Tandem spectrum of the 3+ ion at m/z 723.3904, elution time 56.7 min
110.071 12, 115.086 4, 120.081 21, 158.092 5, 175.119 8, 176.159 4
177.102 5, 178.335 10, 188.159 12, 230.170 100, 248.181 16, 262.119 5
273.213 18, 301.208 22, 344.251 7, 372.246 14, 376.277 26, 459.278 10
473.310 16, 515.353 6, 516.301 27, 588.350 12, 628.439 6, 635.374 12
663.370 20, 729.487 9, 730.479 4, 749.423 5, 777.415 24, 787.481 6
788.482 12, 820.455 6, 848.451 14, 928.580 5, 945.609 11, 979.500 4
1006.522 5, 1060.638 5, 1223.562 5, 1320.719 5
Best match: [TMT6plex]-AASGFNAMEDAQTLRK[TMT6plex] (secure)
Mods: a TMT 6/10/11-plex tag on the N-terminus and a TMT 6/10/11-plex tag on K16; Elemental formula: C87[13C]8H156N24[15N]2O29S; Intensity explained: 78%; Bonds covered: 11 of 15; Organism: Homo sapiens; Order not shown by the fragments: A11-R15
Assignments: y1 376.277, y6 945.609, y6(2+) 473.310, y7 1060.638, y9 1320.719, b1 301.208, b2 372.246, b3 459.278, b4 516.301, b5 663.370, b6 777.415, b7 848.451, b8 979.500, b10 1223.562, y2-NH3 515.353, y3-NH3 628.439, y4-NH3 729.487, y6-NH3 928.580, a1 273.213, a2 344.251, a5 635.374, a6 749.423, a7 820.455, internal FN 262.119, imm F 120.081, tag ion 230.170

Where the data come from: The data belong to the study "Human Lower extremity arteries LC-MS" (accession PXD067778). Source species: Homo sapiens. Recorded for this sample: material: lower extremity artery. Proteolysis was carried out with trypsin. How were the spectra acquired? On TripleTOF 5600, using HCD.